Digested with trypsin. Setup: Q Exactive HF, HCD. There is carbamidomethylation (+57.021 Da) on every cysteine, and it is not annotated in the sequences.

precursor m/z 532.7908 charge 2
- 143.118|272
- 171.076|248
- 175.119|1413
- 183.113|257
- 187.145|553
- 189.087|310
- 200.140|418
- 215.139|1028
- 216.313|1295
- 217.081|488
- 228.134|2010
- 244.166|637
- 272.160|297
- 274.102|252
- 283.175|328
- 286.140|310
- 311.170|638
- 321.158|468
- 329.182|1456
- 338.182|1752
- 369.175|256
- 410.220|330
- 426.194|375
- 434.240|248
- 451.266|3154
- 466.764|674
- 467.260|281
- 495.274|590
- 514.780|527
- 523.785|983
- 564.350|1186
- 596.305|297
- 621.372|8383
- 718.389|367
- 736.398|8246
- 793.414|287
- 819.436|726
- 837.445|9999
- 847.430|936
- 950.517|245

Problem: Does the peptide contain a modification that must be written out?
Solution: No modifications to list.

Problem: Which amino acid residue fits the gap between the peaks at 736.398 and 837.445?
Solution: The peaks are 101.047 apart, matching threonine (T) with residue mass 101.048.

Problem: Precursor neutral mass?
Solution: It is 1063.567 Da, since (m/z − 1.00728) × 2 gives that value.

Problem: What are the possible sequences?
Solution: GGLTDGLLYR (0.99)

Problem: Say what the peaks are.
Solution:
175.119	y1
338.182	y2
451.266	y3
564.350	y4
621.372	y5
736.398	y6
837.445	y7
228.134	b3
329.182	b4
321.158	y2-NH3
434.240	y3-NH3
718.389	y6-H2O
819.436	y7-H2O
410.220	y7-H2O²⁺
466.764	y8-H2O²⁺
467.260	y8-NH3²⁺
495.274	y9-H2O²⁺
311.170	b4-H2O
426.194	b5-H2O
596.305	b7-H2O
200.140	a3
523.785	precursor-H2O²⁺
187.145	int(LT-CO)
189.087	int(TD-CO)
215.139	int(LT)
217.081	int(TD)
272.160	int(GLT)
274.102	int(TDG)
286.140	int(DGL)

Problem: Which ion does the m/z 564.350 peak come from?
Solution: m/z 564.350 corresponds to y4, i.e. the last 4 residues (LLYR), charge 1+.

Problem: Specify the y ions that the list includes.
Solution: y1, y2, y3, y4, y5, y6 and y7.

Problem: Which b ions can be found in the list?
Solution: b3 and b4.

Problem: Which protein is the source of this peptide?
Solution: Cytochrome c oxidase subunit 7A2, mitochondrial (cox7a2a, Q504B4), residues 47 to 56.